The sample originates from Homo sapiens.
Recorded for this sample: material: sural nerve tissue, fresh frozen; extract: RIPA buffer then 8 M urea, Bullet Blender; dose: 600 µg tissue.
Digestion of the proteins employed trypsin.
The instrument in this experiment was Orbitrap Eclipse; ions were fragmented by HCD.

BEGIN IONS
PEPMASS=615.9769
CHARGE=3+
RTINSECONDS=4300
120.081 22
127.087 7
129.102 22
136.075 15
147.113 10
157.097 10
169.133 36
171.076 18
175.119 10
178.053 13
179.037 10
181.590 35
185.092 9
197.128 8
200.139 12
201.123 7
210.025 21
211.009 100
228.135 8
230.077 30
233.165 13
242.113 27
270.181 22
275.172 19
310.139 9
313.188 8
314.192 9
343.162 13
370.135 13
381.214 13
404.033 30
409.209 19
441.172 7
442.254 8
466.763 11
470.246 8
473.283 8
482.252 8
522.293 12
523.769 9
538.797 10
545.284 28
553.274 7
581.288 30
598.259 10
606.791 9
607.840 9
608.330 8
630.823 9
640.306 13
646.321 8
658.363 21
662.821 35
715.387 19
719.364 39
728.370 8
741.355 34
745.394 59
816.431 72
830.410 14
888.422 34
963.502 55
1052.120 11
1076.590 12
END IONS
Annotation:
ion	m/z
y1	147.113
y6	715.387
y7	830.410
y10^2+	581.288
y11^2+	662.821
y12^2+	719.364
y14^3+	545.284
b3	310.139
b4	409.209
b5	522.293
y1-H2O	129.102
y4-H2O	473.283
y11-CH4SO^2+	630.823
a2	185.092
a4	381.214
imm Y	136.075
Likeliest peptide: (-17.03)-QTPVLYAM(+15.99)LDHSRSTK [90%]
Modifications: cyclisation to pyroglutamate on the N-terminus and oxidation on M8; Precursor mass error: -0.1 ppm; Explained intensity: 24%; Bond coverage: 8 of 15
Likely interfering peptide: GVLFASGQNLAR (2+, m/z 616.84): b2 157.097, y1 175.119, b3 270.181, y6 658.363, y7 745.394, y8 816.431, y9 963.502, y10 1076.590